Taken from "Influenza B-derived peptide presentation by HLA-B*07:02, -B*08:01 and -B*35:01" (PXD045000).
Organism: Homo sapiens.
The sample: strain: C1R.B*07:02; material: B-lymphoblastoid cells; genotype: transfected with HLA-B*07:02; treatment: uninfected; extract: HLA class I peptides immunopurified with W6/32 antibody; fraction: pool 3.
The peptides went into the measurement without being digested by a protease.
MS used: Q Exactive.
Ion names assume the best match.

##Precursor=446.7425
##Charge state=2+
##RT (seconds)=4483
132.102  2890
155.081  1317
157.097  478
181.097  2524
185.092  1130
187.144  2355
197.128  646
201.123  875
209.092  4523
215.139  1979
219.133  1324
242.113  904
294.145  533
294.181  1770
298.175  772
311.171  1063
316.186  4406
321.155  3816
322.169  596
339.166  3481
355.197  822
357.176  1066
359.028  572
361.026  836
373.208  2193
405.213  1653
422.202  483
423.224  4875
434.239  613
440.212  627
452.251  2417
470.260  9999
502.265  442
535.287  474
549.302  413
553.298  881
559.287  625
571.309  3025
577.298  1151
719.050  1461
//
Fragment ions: 132.102 [y1] | 219.133 [y2] | 316.186 [y3] | 373.208 [y4] | 470.260 [y5] | 571.309 [y6] | 209.092 [b2] | 423.224 [b4] | 577.298 [b6] | 201.123 [y2-H2O] | 298.175 [y3-H2O] | 355.197 [y4-H2O] | 452.251 [y5-H2O] | 553.298 [y6-H2O] | 405.213 [b4-H2O] | 502.265 [b5-H2O] | 559.287 [b6-H2O] | 181.097 [a2] | 294.181 [a3] | 549.302 [a6] | 155.081 [PG internal] | 157.097 [PS-CO internal] | 185.092 [PS internal] | 187.144 [IT-CO internal] | 197.128 [IT-H2O internal] | 215.139 [IT internal] | 242.113 [GPS internal] | 339.166 [PGPS internal]
Possible peptides: {"[Gln->pyro-Glu]-QPITPGPSI": "99%"}
Monoisotopic mass: 891.4702 Da; Share of listed intensity explained: 83%; Backbone bonds with an ion: 7 of 8; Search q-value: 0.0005; Protein: Lysine-specific histone demethylase 1A (KDM1A, O60341); Taxon: Homo sapiens